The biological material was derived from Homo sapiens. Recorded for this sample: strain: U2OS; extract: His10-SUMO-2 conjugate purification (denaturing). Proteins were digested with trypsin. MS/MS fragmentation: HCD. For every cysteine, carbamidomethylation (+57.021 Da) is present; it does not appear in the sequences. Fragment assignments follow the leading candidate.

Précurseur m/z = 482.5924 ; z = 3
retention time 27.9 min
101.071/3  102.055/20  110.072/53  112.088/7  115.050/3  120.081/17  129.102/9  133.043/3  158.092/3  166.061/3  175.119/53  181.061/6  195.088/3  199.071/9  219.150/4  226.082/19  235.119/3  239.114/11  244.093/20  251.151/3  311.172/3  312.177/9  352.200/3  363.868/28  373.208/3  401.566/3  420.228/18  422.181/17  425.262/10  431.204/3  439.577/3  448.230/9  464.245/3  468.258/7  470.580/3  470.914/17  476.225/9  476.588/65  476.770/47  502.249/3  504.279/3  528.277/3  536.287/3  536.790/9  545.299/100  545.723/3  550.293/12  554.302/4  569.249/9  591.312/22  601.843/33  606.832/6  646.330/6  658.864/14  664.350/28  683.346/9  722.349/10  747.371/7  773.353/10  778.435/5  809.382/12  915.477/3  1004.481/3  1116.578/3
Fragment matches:
- 102.055: a1
- 110.072: imm(H)
- 112.088: imm(R-NH3)
- 158.092: y1-NH3
- 175.119: y1
- 226.082: b2-H2O
- 244.093: b2
- 251.151: internal-IH
- 312.177: y2
- 363.868: y8³⁺
- 373.208: b6-H2O²⁺
- 401.566: y9³⁺
- 420.228: y6²⁺
- 425.262: y3
- 439.577: y10³⁺
- 468.258: y7-NH3²⁺
- 476.225: b4-H2O
- 476.588: precursor-H2O³⁺
- 476.770: y7²⁺
- 502.249: b8-H2O²⁺
- 528.277: internal-LREE
- 536.790: y8-NH3²⁺
- 545.299: y8²⁺
- 554.302: y4
- 601.843: y9²⁺
- 658.864: y10²⁺
- 683.346: y5
- 1004.481: b8-NH3
- 1116.578: b9-H2O
Top candidate: ENIHLREELHR
Est. probability: 0.99
Mods: none | Calculated monoisotopic mass: 1444.7535 Da | Precursor mass error: +1.3 ppm | Explained intensity: 67% | Taxon: Homo sapiens | Observed mass: 1444.755 Da | Stretches of unproven order: none